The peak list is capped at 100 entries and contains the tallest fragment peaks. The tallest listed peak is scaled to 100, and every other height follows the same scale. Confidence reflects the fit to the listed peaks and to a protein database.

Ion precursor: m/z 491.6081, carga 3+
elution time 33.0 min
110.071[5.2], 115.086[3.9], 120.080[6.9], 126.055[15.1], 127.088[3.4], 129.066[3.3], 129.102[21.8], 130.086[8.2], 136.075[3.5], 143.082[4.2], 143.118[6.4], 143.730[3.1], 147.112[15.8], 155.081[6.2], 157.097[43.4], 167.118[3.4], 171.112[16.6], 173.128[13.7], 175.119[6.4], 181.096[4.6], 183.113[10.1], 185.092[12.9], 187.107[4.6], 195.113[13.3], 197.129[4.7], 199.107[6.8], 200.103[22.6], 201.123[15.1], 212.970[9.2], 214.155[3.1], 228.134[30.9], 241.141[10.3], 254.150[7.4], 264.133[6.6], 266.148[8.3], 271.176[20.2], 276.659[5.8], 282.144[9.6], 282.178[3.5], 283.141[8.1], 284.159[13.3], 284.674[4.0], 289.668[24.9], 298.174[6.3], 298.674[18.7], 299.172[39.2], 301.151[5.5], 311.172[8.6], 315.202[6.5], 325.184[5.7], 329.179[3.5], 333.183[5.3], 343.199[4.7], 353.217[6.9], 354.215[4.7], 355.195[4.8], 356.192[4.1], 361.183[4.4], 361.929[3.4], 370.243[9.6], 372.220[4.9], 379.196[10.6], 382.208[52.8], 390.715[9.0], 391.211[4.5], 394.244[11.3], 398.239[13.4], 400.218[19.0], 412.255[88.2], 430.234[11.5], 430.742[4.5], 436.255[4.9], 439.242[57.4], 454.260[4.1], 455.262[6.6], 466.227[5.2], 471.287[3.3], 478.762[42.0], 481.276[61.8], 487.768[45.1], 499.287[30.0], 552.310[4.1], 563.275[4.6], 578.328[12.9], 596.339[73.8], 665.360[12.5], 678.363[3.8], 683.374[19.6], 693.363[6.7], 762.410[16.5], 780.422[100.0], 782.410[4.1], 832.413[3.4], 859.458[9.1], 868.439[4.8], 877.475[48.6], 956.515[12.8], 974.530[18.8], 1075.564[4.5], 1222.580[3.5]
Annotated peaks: y8 = 780.422, y4 = 412.255, b7 = 596.339, b6-H2O = 481.276, y9²⁺ = 439.242, b10 = 877.475, y10²⁺ = 487.768, b2 = 157.097, y10-H2O²⁺ = 478.762, b4 = 299.172, b3 = 228.134, b6 = 499.287, y6-H2O²⁺ = 289.668, internal GAA = 200.103, a2 = 129.102, a4 = 271.176, y7 = 683.374, b11 = 974.530, y6²⁺ = 298.674, internal AV = 171.112, y8-H2O = 762.410, y1 = 147.112, y2-NH3 = 201.123, b5 = 398.239, internal PP = 195.113, internal PS = 185.092, b7-H2O = 578.328, b11-H2O = 956.515, y7-H2O = 665.360, y9-H2O²⁺ = 430.234, y4-H2O = 394.244, internal PPPS = 379.196, y5-H2O²⁺ = 241.141, a5 = 370.243, internal PPS = 282.144, b10-H2O = 859.458, y8²⁺ = 390.715, internal PPA = 266.148, y1-NH3 = 130.086, internal TP = 199.107, internal PPS-H2O = 264.133, y3 = 315.202, internal AV-CO = 143.118, y3-NH3 = 298.174, y7-H2O²⁺ = 333.183, internal PPSPS = 466.227, internal AAVT = 343.199, internal TP-H2O = 181.096, internal AA = 143.082, internal AA-CO = 115.086, y15-H2O²⁺ = 678.363, internal PP-CO = 167.118, internal GA = 129.066
Proposed peptides:
  VGAAVTPPPSPSPPAK - 99%
Precursor error: -0.7 ppm
Backbone bonds with an ion: 13 of 15
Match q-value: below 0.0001
Organism: Bos taurus
Neutral mass: 1471.802 Da
Residues whose order the peaks leave open: V1-G2, P14-A15

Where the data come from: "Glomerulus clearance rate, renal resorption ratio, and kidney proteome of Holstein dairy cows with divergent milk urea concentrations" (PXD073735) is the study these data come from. Source organism: Bos taurus. Recorded for this sample: strain: German Holstein; material: kidney cortex and medulla; medium: total mixed ration, 15% crude protein. The peptides result from digestion with trypsin. Data acquired on Q Exactive HF.